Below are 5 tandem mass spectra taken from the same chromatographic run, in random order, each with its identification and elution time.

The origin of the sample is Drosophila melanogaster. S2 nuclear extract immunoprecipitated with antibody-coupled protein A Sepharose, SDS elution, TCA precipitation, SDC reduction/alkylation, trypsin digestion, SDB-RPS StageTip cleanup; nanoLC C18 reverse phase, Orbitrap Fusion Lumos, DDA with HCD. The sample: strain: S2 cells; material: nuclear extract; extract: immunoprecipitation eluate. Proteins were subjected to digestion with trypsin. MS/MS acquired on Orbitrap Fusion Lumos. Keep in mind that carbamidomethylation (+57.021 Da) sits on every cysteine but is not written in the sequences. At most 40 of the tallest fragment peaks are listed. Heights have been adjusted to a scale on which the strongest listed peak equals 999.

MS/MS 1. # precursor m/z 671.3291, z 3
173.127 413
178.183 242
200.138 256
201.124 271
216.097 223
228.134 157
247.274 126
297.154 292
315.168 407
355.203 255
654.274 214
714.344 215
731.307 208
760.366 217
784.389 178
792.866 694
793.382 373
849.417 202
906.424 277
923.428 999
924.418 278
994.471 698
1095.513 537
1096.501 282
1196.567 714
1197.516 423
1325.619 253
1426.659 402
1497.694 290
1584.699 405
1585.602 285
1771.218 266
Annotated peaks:
173.13 a2
200.14 y2-18
201.12 b2
216.10 int TN
228.13 int NL
297.15 b3-18
315.17 b3
355.20 y3
760.37 y6
792.87 y14(2+)
849.42 y15(2+)
906.42 y16(2+)
923.43 y7
924.42 b17-18(2+)
994.47 y8
1095.51 y9
1196.57 y10
1325.62 y11
1426.66 y12
1497.69 y13
1584.70 y14
Best match: VTNLSATETTAYQNYHAK
Posterior probability: 0.99
RT (min): 27.7

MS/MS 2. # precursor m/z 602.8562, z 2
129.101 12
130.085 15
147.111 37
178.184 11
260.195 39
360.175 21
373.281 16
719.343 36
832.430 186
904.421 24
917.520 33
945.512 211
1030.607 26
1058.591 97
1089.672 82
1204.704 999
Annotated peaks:
129.10 y1-18
130.09 y1-17
147.11 y1
260.20 y2
360.18 b6(2+)
373.28 y3
719.34 b6
832.43 b7
917.52 a8
945.51 b8
1058.59 b9
1089.67 y9
1204.70 parent
Best match: DRGQYVLLIK
Posterior probability: 0.99
RT (min): 42.8

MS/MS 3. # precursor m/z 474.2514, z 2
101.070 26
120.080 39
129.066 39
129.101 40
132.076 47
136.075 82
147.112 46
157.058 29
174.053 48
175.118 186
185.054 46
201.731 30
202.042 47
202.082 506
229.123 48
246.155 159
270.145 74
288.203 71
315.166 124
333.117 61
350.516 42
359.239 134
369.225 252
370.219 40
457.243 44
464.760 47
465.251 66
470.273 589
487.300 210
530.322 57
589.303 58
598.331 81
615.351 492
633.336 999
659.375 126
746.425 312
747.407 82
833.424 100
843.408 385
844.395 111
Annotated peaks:
136.08 imm(Y)
175.12 y1
185.05 b2-17
202.08 b2
315.17 b3
369.23 y3
465.25 parent-18(2+)
470.27 y4
633.34 y5
746.43 y6
Best match: SNIYTPPR
Posterior probability: 0.98
RT (min): 22.7

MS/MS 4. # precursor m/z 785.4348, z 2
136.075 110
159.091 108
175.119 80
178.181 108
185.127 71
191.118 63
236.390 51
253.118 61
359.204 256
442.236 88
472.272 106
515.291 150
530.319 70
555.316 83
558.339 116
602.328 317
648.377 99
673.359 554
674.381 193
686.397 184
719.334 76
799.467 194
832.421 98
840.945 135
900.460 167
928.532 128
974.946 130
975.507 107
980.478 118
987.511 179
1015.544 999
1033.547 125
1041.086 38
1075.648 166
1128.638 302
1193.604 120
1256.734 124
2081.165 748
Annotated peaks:
175.12 y1
185.13 b2
442.24 b4
555.32 b5
558.34 y5
686.40 y6
799.47 y7
928.53 y8
1015.54 y9
1128.64 y10
1193.60 b11-18
Best match: LAEQLSELQAQLAR
Posterior probability: 0.99
RT (min): 55.7

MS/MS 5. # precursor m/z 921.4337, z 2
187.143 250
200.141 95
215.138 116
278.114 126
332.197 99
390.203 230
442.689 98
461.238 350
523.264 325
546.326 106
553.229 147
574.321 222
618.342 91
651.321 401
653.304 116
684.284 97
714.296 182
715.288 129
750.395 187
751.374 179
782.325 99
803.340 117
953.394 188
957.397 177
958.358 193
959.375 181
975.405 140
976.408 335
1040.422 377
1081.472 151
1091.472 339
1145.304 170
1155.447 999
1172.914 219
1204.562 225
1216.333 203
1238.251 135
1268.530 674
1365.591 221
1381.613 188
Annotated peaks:
332.20 b3
461.24 b4
546.33 a5
574.32 b5
782.33 y6
953.39 y8
1040.42 y9
1155.45 y10
1268.53 y11
1381.61 y12
Best match: AIFELIDSGNEM[+15.9949]TTER
Posterior probability: 0.99
RT (min): 55.2